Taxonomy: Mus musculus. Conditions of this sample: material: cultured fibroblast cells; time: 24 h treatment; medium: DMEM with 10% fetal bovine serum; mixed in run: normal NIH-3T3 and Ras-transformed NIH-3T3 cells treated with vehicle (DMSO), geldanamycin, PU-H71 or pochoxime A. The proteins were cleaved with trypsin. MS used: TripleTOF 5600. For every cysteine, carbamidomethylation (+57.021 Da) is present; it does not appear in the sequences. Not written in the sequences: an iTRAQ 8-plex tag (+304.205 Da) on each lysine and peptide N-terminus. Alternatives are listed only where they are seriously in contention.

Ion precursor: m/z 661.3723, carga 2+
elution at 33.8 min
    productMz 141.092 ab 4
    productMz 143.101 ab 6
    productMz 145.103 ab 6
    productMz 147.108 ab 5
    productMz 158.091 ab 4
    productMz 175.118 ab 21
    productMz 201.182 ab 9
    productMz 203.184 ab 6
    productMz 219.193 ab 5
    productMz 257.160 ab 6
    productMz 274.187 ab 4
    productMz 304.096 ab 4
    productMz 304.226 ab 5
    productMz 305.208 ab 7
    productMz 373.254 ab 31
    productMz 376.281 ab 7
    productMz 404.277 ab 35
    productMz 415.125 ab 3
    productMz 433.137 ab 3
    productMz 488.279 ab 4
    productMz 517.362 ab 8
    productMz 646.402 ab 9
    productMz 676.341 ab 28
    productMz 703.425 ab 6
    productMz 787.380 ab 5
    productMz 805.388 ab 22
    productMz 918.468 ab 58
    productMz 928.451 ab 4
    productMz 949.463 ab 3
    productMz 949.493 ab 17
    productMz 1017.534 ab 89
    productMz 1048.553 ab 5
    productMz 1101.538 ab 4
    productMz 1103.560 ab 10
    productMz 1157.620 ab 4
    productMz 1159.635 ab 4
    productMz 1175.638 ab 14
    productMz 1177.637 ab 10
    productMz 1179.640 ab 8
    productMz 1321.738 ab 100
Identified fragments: 1321.738: p+, 918.468: y8+, 404.277: b1+, 373.254: y3+, 676.341: y6+, 805.388: y7+, 175.118: y1+, 949.493: b6+, 646.402: b3+, 517.362: b2+, 376.281: a1+, 257.160: y2-NH3+, 703.425: b4+, 1048.553: b7+, 787.380: y7-H2O+, 304.096: int. GMD, 488.279: y4+, 274.187: y2+, 158.091: y1-NH3+, 433.137: int. EGMD
Proposed peptides:
  VLEGMDVVR (confidence 99%)
Mass error: -5.9 ppm
Cleavages seen: 8 of 8
Species: Mus musculus
Stretches of unproven order: none